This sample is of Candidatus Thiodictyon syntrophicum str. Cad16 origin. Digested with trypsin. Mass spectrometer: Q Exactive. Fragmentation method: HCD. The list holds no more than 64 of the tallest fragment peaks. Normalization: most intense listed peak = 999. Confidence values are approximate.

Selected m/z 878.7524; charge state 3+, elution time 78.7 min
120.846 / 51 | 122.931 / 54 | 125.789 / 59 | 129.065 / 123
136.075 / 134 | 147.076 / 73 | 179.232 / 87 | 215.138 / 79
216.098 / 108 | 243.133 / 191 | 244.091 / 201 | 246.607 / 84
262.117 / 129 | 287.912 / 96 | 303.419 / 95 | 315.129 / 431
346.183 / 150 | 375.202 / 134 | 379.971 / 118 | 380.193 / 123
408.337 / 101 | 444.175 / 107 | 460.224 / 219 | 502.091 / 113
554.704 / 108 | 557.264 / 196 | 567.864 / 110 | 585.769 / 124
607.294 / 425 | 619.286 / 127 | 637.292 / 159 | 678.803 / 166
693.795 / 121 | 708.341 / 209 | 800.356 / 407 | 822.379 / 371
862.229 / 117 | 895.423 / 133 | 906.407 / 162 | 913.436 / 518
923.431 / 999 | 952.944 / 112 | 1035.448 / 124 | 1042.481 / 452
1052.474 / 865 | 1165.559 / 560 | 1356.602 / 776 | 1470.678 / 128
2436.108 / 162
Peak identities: int AG (129.065), immonium Y (136.075), a2+ (215.138), int TN (216.098), b2+ (243.133), int GAD (244.091), int FN (262.117), int AGAD (315.129), y3+ (346.183), b3+ (380.193), y4+ (460.224), b9++ (557.264), b10++ (585.769), y5+ (607.294), b5-H2O+ (619.286), b5+ (637.292), b12++ (678.803), y6+ (708.341), b6+ (800.356), y7+ (822.379), b7-H2O+ (895.423), y8-NH3+ (906.407), b7+ (913.436), y8+ (923.431), y9-NH3+ (1035.448), b8+ (1042.481), y9+ (1052.474), y10+ (1165.559), b12+ (1356.602)
Leading candidate: EIHEQYLEAGADILETNTFNGNR, 0.99
Formula: C113H172N32O41
Share of listed intensity explained: 81%
Backbone bonds with an ion: 17 of 22
Residues whose order the peaks leave open: E1-I2, E4-Q5, A11-D12, G21-R23